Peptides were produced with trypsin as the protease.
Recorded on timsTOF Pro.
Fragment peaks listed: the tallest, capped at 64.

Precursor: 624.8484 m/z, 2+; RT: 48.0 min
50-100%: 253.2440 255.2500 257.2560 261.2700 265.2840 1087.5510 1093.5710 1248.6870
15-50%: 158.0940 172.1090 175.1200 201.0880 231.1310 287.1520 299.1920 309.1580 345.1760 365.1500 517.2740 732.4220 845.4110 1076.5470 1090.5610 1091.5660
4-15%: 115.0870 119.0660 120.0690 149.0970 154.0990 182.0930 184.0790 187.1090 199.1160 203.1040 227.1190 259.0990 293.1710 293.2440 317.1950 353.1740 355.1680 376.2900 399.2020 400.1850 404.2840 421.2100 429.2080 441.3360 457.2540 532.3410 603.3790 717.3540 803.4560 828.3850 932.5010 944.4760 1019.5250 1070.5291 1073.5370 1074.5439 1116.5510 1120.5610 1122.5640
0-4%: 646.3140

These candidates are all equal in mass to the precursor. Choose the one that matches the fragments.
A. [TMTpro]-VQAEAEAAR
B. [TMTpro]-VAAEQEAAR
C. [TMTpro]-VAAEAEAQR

A
A count of matched b and y ions gives 12 for A, 6 for B and 3 for C.

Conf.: 99%
Fragment annotation: precursor at 1248.6870 | y1 at 175.1200 | y1-NH3 at 158.0940 | y8 at 845.4110 | y5 at 517.2740 | b4 at 732.4220 | y7 at 717.3540 | b3 at 603.3790 | b5 at 803.4560 | b6 at 932.5010 | b2 at 532.3410 | y3 at 317.1950 | b1 at 404.2840 | y8-NH3 at 828.3850 | a1 at 376.2900 | y4-NH3 at 429.2080 | y6 at 646.3140